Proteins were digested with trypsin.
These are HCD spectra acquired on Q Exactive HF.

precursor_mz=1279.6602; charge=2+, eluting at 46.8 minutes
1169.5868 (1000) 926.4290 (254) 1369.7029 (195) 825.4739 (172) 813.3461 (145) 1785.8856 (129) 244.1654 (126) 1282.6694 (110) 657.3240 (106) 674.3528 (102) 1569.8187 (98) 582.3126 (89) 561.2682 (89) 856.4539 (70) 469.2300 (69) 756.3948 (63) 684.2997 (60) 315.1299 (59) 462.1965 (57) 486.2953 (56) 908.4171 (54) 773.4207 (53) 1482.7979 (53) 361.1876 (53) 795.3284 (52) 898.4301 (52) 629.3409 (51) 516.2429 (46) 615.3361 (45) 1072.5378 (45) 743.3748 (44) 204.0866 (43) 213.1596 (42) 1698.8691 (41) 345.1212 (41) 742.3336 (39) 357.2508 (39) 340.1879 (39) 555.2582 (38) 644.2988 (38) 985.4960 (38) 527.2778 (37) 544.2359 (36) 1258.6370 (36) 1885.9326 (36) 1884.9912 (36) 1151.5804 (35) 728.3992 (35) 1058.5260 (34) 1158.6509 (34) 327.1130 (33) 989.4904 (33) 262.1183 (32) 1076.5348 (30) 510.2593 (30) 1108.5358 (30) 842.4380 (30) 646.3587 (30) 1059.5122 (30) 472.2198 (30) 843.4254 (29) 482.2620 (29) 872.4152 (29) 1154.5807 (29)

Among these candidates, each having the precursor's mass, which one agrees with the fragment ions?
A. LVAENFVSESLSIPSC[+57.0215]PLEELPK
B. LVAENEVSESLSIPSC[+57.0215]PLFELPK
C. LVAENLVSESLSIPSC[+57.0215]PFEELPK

Answer: A
Per candidate, the matched b and y ions number 21 for A, 7 for B and 6 for C.

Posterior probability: 99%
Assigned peaks:
- 213.1596: b2
- 244.1654: y2
- 262.1183: int(NF)
- 315.1299: int(AEN)
- 327.1130: int(PSC[+57.0215]-18)
- 340.1879: int(PLE)
- 345.1212: int(PSC[+57.0215])
- 357.2508: y3
- 361.1876: int(NFV)
- 462.1965: int(AENF)
- 469.2300: int(PLEE)
- 486.2953: y4
- 510.2593: b5-17
- 527.2778: b5
- 555.2582: int(PSC[+57.0215]PL)
- 582.3126: int(PLEEL)
- 615.3361: y5
- 646.3587: a6
- 657.3240: b6-17
- 674.3528: b6
- 684.2997: int(PSC[+57.0215]PLE)
- 756.3948: b7-17
- 773.4207: b7
- 825.4739: y7
- 842.4380: b8-18
- 843.4254: b8-17
- 985.4960: y8
- 989.4904: b9
- 1058.5260: b10-18
- 1059.5122: b10-17
- 1072.5378: y9
- 1076.5348: b10
- 1151.5804: y10-18
- 1169.5868: y10
- 1258.6370: b12-18
- 1282.6694: y11
- 1369.7029: y12
- 1482.7979: y13
- 1569.8187: y14
- 1698.8691: y15
- 1785.8856: y16
- 1884.9912: y17